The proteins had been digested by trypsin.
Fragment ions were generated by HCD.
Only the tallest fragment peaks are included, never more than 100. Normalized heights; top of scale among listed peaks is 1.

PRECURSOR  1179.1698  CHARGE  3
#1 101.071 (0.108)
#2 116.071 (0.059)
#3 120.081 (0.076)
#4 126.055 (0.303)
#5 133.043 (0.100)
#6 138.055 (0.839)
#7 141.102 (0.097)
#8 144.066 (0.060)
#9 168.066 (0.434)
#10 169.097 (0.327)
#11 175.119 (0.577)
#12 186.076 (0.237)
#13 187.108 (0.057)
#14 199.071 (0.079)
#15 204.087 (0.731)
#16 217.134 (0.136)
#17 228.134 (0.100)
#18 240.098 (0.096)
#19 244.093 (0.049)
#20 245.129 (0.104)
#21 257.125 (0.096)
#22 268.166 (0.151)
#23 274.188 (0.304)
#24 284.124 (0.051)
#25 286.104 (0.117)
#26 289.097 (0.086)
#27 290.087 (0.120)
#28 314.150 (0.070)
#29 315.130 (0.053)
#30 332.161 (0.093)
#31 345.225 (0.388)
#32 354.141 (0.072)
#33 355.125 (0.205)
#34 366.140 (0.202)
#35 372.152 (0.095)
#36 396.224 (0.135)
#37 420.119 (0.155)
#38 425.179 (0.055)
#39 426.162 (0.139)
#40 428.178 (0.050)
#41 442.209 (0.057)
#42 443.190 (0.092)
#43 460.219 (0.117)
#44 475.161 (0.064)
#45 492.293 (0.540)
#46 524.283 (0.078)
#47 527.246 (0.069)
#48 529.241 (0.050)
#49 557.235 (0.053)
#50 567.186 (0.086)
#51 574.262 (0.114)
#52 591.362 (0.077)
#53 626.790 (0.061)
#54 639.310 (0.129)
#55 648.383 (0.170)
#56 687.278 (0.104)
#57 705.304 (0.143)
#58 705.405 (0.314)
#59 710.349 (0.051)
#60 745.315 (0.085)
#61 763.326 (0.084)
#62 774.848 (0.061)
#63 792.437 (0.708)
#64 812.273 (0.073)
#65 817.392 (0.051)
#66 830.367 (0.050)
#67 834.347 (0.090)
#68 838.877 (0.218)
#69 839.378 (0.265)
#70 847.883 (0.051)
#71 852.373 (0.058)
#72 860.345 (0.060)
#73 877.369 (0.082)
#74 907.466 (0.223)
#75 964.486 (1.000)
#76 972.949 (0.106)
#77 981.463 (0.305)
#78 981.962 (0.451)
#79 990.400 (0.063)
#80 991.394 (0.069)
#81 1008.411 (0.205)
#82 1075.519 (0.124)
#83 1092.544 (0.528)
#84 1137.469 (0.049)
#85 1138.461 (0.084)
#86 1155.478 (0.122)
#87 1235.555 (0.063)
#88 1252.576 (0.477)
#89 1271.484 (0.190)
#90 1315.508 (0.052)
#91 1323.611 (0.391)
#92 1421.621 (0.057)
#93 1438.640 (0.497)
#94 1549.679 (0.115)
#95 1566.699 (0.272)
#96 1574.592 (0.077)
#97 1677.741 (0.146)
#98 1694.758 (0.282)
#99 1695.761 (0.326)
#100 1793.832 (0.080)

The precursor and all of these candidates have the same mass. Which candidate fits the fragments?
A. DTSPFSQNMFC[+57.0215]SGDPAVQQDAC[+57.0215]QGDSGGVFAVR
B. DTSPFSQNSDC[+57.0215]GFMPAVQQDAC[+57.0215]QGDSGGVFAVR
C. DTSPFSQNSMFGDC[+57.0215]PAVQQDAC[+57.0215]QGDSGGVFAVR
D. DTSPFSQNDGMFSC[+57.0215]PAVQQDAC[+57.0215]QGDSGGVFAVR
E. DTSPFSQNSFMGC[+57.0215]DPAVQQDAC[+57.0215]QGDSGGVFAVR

DTSPFSQNMFC[+57.0215]SGDPAVQQDAC[+57.0215]QGDSGGVFAVR, listed as A. Per candidate, the matched b and y ions number 26 for A, 23 for B, 23 for C, 23 for D and 23 for E.

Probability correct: 99%
Assignments: 101.071 (immonium Q), 120.081 (immonium F), 133.043 (immonium C(cam)), 141.102 (int(PA-CO)), 169.097 (int(PA)), 175.119 (y1), 199.071 (b2-H2O), 217.134 (int(PF-CO)), 228.134 (int(VQ)), 244.093 (int(QD)), 245.129 (int(PF)), 257.125 (int(QQ)), 268.166 (int(PAV)), 274.188 (y2), 284.124 (int(DPA)), 286.104 (b3-H2O), 289.097 (int(C[+57.0215]Q)), 314.150 (int(SPF-H2O)), 315.130 (int(QDA)), 332.161 (int(SPF)), 345.225 (y3), 372.152 (int(QQD)), 396.224 (int(PAVQ)), 420.119 (int(C[+57.0215]SGD)), 443.190 (int(QQDA)), 460.219 (int(PFSQ)), 475.161 (int(QDAC[+57.0215])), 492.293 (y4), 524.283 (int(PAVQQ)), 574.262 (int(PFSQN)), 591.362 (y5), 626.790 (y12 2+), 639.310 (int(PAVQQD)), 648.383 (y6), 705.304 (int(PFSQNM)), 705.405 (y7), 745.315 (b7-H2O), 763.326 (b7), 774.848 (y15-H2O 2+), 792.437 (y8), 838.877 (y16-H2O 2+), 839.378 (y16-H2O 2+ isotope), 847.883 (y16 2+), 860.345 (b8-NH3), 877.369 (b8), 907.466 (y9), 964.486 (y10), 972.949 (y19-NH3 2+), 981.463 (y19 2+), 981.962 (y19 2+ isotope), 990.400 (b9-H2O), 1008.411 (b9), 1075.519 (y11-NH3), 1092.544 (y11), 1137.469 (b10-H2O), 1138.461 (b10-NH3), 1155.478 (b10), 1235.555 (y12-NH3), 1252.576 (y12), 1315.508 (b11), 1323.611 (y13), 1421.621 (y14-NH3), 1438.640 (y14), 1549.679 (y15-NH3), 1566.699 (y15), 1574.592 (b14), 1677.741 (y16-NH3), 1694.758 (y16), 1695.761 (y16 isotope), 1793.832 (y17)